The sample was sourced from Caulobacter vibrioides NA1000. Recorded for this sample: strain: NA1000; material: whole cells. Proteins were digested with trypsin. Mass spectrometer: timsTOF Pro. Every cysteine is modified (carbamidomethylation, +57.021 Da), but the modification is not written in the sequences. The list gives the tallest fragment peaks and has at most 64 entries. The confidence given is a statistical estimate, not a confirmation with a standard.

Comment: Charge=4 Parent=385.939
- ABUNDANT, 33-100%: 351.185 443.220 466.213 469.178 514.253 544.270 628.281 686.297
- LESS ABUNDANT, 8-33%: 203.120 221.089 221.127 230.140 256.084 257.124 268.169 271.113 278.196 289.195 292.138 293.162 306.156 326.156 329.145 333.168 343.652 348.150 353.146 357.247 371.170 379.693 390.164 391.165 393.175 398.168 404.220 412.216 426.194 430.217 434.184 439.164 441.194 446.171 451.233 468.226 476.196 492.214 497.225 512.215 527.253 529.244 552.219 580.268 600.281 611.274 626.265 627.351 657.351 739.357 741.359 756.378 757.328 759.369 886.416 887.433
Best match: RGHDYGVEIAHMR (0.99)
PTMs: none | Chemical formula: C65H101N23O19S | Theoretical neutral mass: 1539.7365 Da | Intensity explained: 35% | Bond coverage: 7 of 12 | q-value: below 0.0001 | Protein match: Isoaspartyl peptidase (CCNA_00096, A0A0H3C578) | Organism: Caulobacter vibrioides | Order not fixed by the main ion series: R1-H3, Y5-G6, E8-I9, M12-R13
Assignments: 306.16 = y2, 343.65 = b6++, 351.19 = b3, 426.19 = y3-NH3, 443.22 = y3, 466.21 = b4, 497.23 = y4-NH3, 514.25 = y4, 686.30 = b6, 739.36 = y6-NH3, 756.38 = y6